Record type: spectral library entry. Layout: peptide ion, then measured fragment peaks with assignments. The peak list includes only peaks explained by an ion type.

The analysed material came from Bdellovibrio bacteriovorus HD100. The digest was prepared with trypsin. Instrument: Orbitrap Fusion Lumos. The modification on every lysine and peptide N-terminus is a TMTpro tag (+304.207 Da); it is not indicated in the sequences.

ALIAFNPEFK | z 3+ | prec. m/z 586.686
120.08=64 Imm-F
199.11=12 internal PE-CO
219.11=3 internal AF
227.10=18 internal PE
262.12=7 internal FN
305.21=16 cleaved tag
333.16=3 internal AFN
348.26=3 a1
376.25=29 b1
403.74=8 y4-H2O^2
412.75=21 y4^2
451.32=39 y1
489.34=57 b2
574.43=8 a3
598.39=66 y2
602.42=71 b3
645.46=4 a4
673.46=100 b4
709.42=14 y3-H2O
727.43=26 y3
792.53=7 a5
820.53=18 b5
824.49=31 y4
906.57=3 a6
934.57=16 b6
Confidence in the match: 99%

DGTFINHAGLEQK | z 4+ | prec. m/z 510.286
110.07=25 Imm-H
120.08=27 Imm-F
209.10=5 internal HA
224.11=4 internal NH-CO
252.11=9 internal NH
281.68=12 y2-NH3^2
305.21=24 cleaved tag
323.15=5 internal NHA
365.19=5 internal INH
379.21=2 internal HAGL
380.17=5 internal NHAG
420.24=17 b1
451.32=100 y1
477.26=18 b2
545.29=32 b7^2
560.30=15 b3-H2O
562.35=30 y2-NH3
578.31=37 b3
579.38=18 y2
580.80=24 b8^2
600.31=7 b9-H2O^2
600.80=11 b9-NH3^2
609.31=61 b9^2
665.86=10 b10^2
707.37=5 b4-H2O
725.38=32 b4
730.37=6 b11^2
810.47=2 a5
838.46=16 b5
861.50=3 y5-NH3
878.53=3 y5
924.51=3 a6
934.50=3 b6-H2O
952.51=39 b6
Confidence in the match: 99%